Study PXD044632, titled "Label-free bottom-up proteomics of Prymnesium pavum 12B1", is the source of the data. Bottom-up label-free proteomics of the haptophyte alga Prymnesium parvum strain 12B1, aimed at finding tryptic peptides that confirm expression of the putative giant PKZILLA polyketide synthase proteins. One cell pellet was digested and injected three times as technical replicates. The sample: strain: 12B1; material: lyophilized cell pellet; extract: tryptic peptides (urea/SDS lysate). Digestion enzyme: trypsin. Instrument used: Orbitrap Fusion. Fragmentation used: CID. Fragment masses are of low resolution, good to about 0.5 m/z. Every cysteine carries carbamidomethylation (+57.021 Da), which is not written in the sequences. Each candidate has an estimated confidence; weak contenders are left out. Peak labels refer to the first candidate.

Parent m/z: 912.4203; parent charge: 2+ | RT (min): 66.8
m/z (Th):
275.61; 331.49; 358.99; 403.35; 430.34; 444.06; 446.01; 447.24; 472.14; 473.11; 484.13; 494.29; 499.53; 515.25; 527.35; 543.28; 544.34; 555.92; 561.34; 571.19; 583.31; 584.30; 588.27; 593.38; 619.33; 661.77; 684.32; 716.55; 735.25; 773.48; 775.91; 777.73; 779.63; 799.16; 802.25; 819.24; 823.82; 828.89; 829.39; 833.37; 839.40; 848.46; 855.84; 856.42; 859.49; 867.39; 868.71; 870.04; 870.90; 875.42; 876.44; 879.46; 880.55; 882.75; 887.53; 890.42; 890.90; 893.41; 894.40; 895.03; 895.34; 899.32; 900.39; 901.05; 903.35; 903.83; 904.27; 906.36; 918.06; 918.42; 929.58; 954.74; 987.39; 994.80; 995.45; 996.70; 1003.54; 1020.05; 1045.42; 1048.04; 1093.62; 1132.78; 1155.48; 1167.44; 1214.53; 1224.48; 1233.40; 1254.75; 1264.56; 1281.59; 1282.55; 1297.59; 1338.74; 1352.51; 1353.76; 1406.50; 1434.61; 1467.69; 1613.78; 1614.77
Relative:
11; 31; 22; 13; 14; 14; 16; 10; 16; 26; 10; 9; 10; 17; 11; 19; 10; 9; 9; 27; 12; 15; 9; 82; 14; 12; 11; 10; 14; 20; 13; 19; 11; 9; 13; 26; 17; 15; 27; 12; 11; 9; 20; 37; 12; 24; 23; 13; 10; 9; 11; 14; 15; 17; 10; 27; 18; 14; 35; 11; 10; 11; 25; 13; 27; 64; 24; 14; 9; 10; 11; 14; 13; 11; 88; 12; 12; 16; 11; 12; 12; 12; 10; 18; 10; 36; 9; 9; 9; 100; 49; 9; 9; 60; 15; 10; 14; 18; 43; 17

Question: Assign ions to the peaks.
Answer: 593.38 (y5), 995.45 (y9), 555.92 (y10^2+ +D), 1167.44 (y11 +G), 584.30 (y11^2+), 1224.48 (y12 +G), 1281.59 (y13 +G), 1352.51 (y14 +A), 1613.78 (y16 +FN), 855.84 (y17^2+ +P), 472.14 (b4), 543.28 (b5 +A), 829.39 (b9), 1045.42 (b11 +SE), 890.42 (y8-18), 1264.56 (y13-17), 583.31 (b6-17), 1214.53 (b13-17), 515.25 (a5), 903.83 (parent-18^2+), 1282.55 (y13 13C), 1614.77 (y16 13C)

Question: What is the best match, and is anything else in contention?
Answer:
1. LPFNAGGGDSESVTSETR (high)

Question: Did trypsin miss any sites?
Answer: No.